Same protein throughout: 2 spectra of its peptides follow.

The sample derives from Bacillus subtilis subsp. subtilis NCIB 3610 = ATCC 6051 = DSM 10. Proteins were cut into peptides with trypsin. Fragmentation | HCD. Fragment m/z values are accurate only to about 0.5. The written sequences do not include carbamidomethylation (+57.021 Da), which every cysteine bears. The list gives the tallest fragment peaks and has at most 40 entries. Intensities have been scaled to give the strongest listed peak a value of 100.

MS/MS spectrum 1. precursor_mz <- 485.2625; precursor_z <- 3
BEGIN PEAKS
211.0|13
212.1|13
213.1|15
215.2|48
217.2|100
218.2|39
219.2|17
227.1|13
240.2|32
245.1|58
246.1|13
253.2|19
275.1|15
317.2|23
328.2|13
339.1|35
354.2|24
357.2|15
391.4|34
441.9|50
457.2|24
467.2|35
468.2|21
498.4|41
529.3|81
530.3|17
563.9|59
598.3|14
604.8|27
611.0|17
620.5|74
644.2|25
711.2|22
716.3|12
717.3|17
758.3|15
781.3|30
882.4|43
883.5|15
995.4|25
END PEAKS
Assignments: b2 (215.2); y3 (317.2); b3 (328.2); y7 2+ (391.4); y8 2+ (441.9); y9 2+ (498.4); y5 (529.3); y5 13C (530.3); y10 2+ (563.9); y11 2+ (620.5); y6 (644.2); y7 (781.3); y8 (882.4); y8 13C (883.5); y9 (995.4)
Interpretation: TIIMITHDPDVAK
Probability: 0.99

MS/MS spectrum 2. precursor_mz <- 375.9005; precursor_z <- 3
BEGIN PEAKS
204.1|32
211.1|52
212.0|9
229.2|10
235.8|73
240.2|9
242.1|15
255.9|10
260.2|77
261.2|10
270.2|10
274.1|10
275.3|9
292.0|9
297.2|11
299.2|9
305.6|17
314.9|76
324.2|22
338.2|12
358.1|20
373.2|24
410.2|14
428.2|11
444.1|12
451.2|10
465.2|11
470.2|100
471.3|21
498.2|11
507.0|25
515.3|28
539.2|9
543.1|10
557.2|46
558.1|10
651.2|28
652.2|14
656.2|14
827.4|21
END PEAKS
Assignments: y4 2+ (235.8); y2-H2O (242.1); y2 (260.2); b5-H2O 2+ (270.2); b3 (299.2); y3 (373.2); b4-H2O (410.2); b4 (428.2); y4 (470.2); y4 13C (471.3); y9 2+ (507.0); b5 (557.2); b5 13C (558.1); b6 (656.2); y7 (827.4)
Interpretation: LGKEEVPILK
Probability: 0.99

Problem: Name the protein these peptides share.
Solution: Uncharacterized ABC transporter ATP-binding protein YvrO (yvrO, O34979).

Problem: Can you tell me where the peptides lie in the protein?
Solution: LGKEEVPILK (13-22), TIIMITHDPDVAK (193-205).

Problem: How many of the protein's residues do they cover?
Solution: The sequence coverage is 23 of 229 residues, equal to 10%.